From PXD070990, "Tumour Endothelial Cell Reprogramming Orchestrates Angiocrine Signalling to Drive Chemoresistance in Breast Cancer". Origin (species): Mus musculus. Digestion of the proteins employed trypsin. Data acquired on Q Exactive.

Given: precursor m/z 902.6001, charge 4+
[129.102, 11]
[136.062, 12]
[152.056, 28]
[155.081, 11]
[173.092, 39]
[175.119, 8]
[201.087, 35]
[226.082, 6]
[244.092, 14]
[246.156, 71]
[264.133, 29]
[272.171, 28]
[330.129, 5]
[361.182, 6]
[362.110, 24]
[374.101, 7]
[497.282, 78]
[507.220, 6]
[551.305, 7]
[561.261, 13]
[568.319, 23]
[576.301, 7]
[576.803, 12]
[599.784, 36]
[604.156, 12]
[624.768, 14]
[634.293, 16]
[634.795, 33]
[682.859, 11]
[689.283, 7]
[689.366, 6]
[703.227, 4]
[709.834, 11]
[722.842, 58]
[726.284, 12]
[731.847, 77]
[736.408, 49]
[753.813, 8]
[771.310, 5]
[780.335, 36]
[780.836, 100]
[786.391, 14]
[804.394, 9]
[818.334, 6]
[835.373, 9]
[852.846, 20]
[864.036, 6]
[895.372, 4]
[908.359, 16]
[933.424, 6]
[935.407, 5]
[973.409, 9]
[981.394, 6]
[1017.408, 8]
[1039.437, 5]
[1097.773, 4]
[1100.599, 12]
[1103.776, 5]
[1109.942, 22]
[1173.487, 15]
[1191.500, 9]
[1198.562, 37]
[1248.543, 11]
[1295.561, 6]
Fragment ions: 175.12 y1; 246.16 y2; 361.18 y3; 561.26 y5; 933.42 y8; 1191.50 y10; 1248.54 y11; 624.77 y11 2+; 753.81 y13 2+; 818.33 y14 2+; 201.09 b2; 330.13 b3; 852.85 y15-H3PO4 2+; 981.39 y17-H3PO4 2+; 1109.94 y20-H3PO4 2+; 173.09 a2
Putative peptide: AEEDM(+15.99)DDVLEKGEAEQS(+79.97)EEEGEEEDKAEDAR (0.99)
Mods: oxidation on M5 and phosphorylation on S17; Calculated mass: 3606.3836 Da; Share of listed intensity explained: 23%; Protein's organism: Mus musculus; Precursor neutral mass: 3606.371 Da